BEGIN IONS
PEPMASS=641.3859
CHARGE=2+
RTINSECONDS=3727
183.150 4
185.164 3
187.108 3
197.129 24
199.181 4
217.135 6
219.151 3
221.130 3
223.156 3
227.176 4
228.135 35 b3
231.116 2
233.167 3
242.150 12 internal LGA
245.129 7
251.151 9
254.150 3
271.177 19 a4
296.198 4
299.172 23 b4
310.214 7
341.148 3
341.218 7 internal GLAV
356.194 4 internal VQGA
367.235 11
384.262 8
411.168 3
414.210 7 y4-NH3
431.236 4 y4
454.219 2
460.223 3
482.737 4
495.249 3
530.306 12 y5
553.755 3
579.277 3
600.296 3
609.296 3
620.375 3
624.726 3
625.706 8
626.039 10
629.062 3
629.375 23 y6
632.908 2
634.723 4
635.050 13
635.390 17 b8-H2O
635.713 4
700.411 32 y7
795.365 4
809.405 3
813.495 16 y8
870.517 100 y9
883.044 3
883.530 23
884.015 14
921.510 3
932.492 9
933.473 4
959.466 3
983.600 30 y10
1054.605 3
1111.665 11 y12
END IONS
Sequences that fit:
* GLGAIGLAVVQGAR (0.99)
Modified residues: none
Precursor mass error: +0.6 ppm
Intensity explained: 58%
Backbone bonds with an ion: 9 of 13
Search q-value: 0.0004

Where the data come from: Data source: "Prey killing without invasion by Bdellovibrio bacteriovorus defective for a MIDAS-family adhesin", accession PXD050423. Proteomics of empty E. coli prey bdelloplasts left after predation by a Bdellovibrio bacteriovorus mutant lacking the MIDAS adhesin gene bd0875. The aim was to show that predator proteins secreted during failed invasion remain in the dead prey. A single enriched sample was analysed. Recorded for this sample: organism: Escherichia coli prey with Bdellovibrio bacteriovorus predator; strain: B. bacteriovorus HD100 Δbd0875 on E. coli S17-1; material: empty bdelloplasts enriched by Percoll gradient; genotype: predator deletion of bd0875 (MIDAS adhesin). The protease used was trypsin. These are HCD spectra acquired on Q Exactive.